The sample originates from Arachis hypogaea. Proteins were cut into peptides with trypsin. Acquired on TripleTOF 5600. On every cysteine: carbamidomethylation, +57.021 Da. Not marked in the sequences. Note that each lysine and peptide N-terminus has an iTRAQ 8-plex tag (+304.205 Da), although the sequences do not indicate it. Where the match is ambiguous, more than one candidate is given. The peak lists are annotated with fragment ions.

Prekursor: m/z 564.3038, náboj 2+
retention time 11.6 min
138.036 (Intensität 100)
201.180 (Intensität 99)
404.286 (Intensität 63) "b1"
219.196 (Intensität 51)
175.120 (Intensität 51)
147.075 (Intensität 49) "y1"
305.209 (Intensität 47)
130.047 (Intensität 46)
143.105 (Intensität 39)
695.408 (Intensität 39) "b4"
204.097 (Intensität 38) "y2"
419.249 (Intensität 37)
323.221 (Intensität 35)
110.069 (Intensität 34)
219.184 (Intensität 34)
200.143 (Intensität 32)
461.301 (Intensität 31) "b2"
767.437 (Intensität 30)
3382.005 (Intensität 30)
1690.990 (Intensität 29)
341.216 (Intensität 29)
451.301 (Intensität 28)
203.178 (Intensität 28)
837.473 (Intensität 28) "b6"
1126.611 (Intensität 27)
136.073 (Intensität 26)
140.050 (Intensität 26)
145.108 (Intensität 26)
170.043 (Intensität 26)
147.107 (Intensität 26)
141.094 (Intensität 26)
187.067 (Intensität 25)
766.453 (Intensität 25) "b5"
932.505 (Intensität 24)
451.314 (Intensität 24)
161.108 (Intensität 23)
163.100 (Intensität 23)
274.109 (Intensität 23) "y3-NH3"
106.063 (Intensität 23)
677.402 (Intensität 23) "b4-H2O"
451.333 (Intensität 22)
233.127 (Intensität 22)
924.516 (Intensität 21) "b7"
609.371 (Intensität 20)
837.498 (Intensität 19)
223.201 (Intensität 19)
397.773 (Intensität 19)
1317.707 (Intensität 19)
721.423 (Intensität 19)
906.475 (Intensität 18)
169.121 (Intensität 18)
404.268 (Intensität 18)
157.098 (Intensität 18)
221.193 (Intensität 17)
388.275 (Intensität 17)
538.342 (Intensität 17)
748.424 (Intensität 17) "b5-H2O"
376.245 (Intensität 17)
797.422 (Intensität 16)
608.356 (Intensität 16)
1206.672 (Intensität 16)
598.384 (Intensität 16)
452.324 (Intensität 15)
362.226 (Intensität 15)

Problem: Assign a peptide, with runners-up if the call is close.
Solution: VGFSAASGQ (confident, 99%)

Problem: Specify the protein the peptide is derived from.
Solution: Alpha-methyl-mannoside-specific lectin (Q70DJ5), residues 241 to 249; the same sequence is also encoded elsewhere (other genes: 7).

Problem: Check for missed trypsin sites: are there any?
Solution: No missed cleavages.